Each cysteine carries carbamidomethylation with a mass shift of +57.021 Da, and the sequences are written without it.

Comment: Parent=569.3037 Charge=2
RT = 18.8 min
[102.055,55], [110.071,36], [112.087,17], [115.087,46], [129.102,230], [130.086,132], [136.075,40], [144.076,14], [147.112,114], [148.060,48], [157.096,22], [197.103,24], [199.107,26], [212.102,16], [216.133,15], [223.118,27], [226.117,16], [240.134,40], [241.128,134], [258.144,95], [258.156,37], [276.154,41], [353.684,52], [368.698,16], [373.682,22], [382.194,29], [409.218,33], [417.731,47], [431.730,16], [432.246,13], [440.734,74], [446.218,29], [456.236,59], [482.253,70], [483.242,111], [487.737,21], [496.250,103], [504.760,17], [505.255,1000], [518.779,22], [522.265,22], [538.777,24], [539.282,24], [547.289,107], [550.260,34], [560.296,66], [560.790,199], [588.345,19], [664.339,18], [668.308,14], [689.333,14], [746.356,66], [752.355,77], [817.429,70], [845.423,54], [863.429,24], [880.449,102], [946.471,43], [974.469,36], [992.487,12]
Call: TRYERGVEK, very strong
PTMs: none
Calculated monoisotopic mass: 1136.5938 Da
Error: -0.9 ppm
Share of listed intensity explained: 45%
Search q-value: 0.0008
Protein match: Prothrombin (F2, F7BFJ1)
Residues: 432-440
Protein's organism: Equus caballus
Observed mass: 1136.593 Da
Residues whose order the peaks leave open: Y3-E4
Fragment matches: 147.11: y1; 276.15: y2; 432.25: y4; 588.35: y5; 880.45: y7; 518.78: y8++; 258.16: b2; 550.26: b4; 353.68: b5++; 382.19: b6++; 431.73: b7++; 496.25: b8++; 129.10: y1-H2O; 130.09: y1-NH3; 258.14: y2-H2O; 863.43: y7-NH3; 241.13: b2-NH3; 689.33: b5-NH3; 746.36: b6-NH3; 373.68: b6-NH3++; 845.42: b7-NH3; 974.47: b8-NH3; 487.74: b8-NH3++; 522.27: a4; 560.30: prec-H2O++; 560.79: prec-NH3++; 102.06: Imm-E; 112.09: Imm-R-NH3; 136.08: Imm-Y

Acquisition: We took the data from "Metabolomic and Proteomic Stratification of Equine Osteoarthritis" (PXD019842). The sample was obtained from Equus caballus. Sample details: material: synovial fluid; extract: ProteoMiner depleted. Peptides were produced with trypsin as the protease. The experiment used Q Exactive as its mass spectrometer.